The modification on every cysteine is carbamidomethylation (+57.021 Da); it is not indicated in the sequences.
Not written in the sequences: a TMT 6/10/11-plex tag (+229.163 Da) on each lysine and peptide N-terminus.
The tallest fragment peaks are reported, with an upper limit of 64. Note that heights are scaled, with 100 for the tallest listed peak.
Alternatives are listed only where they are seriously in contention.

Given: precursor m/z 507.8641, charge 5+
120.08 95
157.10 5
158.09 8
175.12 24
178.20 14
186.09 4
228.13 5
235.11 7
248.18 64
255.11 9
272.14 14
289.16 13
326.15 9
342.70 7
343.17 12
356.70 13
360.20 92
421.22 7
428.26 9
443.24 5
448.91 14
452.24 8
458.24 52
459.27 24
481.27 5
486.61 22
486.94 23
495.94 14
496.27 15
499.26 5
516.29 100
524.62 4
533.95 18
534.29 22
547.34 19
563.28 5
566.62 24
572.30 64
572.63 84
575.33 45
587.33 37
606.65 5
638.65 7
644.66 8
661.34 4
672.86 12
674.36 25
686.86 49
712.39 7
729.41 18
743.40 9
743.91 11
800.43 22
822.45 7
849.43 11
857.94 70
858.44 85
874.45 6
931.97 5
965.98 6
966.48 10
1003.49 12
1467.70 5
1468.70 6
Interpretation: RLTGFHETSNINDFSAGVANR (confidence 99%)
Modified residues: only the fixed ones
Monoisotopic mass: 2534.2829 Da
Mass error: +0.5 ppm
Taxon: Mus musculus
Observed mass: 2534.284 Da
Fragment ions: 175.12 y1; 289.16 y2; 360.20 y3; 459.27 y4; 516.29 y5; 587.33 y6; 674.36 y7; 686.86 b10++; 458.24 b10+++; 743.40 b11++; 495.94 b11+++; 800.43 b12++; 533.95 b12+++; 857.94 b13++; 572.30 b13+++; 158.09 y1-NH3; 272.14 y2-NH3; 343.17 y3-NH3; 499.26 y5-NH3; 849.43 b13-NH3++; 965.98 b15-H2O++; 966.48 b15-NH3++; 157.10 GV internal; 186.09 AN internal; 228.13 NI internal; 235.11 FS internal; 120.08 immonium F; 496.27 b11+++ M+1; 534.29 b12+++ M+1; 572.63 b13+++ M+1; 743.91 b11++ M+1; 858.44 b13++ M+1

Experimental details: The sample was sourced from Mus musculus. The sample: run type: fraction series; material: liver; genotype: Hlcs floxed; time: 24 h fasted; tmt mix: eGFP-injected control and iCre-injected Hlcs liver knockout; fraction: 4. For digestion, trypsin was used. Recorded with HCD fragmentation (instrument: Orbitrap Fusion Lumos).